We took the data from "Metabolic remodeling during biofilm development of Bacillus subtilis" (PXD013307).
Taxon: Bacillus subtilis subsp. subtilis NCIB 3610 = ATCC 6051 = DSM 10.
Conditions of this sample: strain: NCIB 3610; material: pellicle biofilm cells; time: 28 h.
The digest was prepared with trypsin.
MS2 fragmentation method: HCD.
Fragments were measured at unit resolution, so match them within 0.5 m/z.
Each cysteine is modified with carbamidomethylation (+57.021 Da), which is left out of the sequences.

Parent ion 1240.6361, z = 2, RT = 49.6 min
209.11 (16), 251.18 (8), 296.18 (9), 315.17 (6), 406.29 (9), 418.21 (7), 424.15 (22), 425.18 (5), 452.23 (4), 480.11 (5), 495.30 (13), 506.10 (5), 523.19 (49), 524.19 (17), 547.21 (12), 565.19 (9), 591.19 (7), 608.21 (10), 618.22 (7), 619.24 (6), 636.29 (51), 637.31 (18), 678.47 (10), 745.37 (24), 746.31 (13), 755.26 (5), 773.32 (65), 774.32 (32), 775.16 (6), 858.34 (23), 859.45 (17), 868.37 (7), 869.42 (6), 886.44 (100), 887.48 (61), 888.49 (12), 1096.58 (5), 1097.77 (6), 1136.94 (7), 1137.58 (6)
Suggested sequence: AHSQVLHLPLYPSFTLEEQDR (confidence 98%)
Mods: none
Calculated monoisotopic mass: 2479.2496 Da
Precursor mass error: +3.3 ppm
Share of listed intensity explained: 80%
Cleavages seen: 10 of 20
Protein: 3-oxo-glucose-6-phosphate:glutamate aminotransferase (ntdA, O07566)
Observed mass: 2479.258 Da
Annotation: 886.44 = b8 | 773.32 = b7 | 887.48 = b8 iso1 | 636.29 = b6 | 523.19 = b5 | 774.32 = b7 iso1 | 745.37 = a7 | 858.34 = a8 | 424.15 = b4 | 637.31 = b6 iso1 | 524.19 = b5 iso1 | 209.11 = b2 | 495.30 = a5 | 547.21 = y4 | 608.21 = a6 | 296.18 = b3 | 868.37 = b8-18 | 418.21 = y3 | 618.22 = b6-18 | 1096.58 = b10 | 506.10 = b5-17 | 425.18 = b4 iso1 | 755.26 = b7-18